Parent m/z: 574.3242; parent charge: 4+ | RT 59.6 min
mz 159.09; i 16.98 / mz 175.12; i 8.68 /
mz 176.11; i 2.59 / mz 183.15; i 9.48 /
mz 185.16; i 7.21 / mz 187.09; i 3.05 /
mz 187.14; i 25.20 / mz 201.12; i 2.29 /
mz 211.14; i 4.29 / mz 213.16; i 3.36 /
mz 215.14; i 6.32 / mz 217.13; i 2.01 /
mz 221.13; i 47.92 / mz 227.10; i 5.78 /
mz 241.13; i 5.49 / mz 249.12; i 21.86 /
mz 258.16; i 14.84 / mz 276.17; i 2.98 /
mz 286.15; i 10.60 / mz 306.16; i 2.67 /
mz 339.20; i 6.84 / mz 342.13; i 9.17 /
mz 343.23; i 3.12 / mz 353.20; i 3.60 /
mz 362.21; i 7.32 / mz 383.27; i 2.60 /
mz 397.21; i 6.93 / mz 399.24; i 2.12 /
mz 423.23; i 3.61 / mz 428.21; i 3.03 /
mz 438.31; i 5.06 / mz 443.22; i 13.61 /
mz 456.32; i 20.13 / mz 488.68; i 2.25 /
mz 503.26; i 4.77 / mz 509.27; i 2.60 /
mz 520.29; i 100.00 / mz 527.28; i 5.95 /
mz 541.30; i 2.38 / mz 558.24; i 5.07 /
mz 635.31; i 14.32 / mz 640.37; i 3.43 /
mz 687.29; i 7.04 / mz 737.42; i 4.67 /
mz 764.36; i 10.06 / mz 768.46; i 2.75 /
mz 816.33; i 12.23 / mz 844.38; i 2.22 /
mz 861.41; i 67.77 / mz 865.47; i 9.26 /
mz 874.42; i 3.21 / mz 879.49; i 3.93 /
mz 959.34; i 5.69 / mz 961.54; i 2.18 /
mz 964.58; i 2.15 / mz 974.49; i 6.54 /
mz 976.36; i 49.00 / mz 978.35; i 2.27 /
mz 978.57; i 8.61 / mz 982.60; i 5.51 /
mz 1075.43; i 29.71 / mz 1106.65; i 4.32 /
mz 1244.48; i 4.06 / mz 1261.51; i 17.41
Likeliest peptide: TIKLPSDKVPIQLPEDPFTR (99%)
Elemental formula: C105H172N26O31 | Monoisotopic mass: 2293.2682 Da | Error: -0.2 ppm | Bond coverage: 12 of 19 | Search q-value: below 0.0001 | Measured neutral mass: 2293.268 Da | Stretches of unproven order: T1-I2, P5-V9, P10-Q12
Interpreted peaks:
175.12,y(1)
183.15,internal LP-CO
187.14,a(2)
211.14,internal LP
215.14,b(2)
227.10,internal PE
276.17,y(2)
339.20,internal PIQ
342.13,internal PED
343.23,b(3)
423.23,y(3)
428.21,internal PSDK
438.31,b(4)-H2O
456.32,b(4)
503.26,y(4)-NH3
520.29,y(4)
527.28,internal PSDKV
635.31,y(5)
737.42,b(7)-H2O
764.36,y(6)
844.38,y(7)-NH3
861.41,y(7)
879.49,b(16)-NH3²⁺
964.58,b(9)-H2O
974.49,y(8)
982.60,b(9)
Probable second peptide in the scan: TFLVWVC[+57.0215]EEDHMR/3 at m/z 574.60, with b(2) 249.12, y(2) 306.16, b(3) 362.21, y(3) 443.22, y(4) 558.24, y(5) 687.29, y(6) 816.33, y(7) 976.36, y(8) 1075.43, y(9) 1261.51

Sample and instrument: Taxonomy: Schistosoma mansoni. Experimental condition: material: esophageal fragment; time: adult, 45 days after mouse infection. Digestion enzyme: trypsin.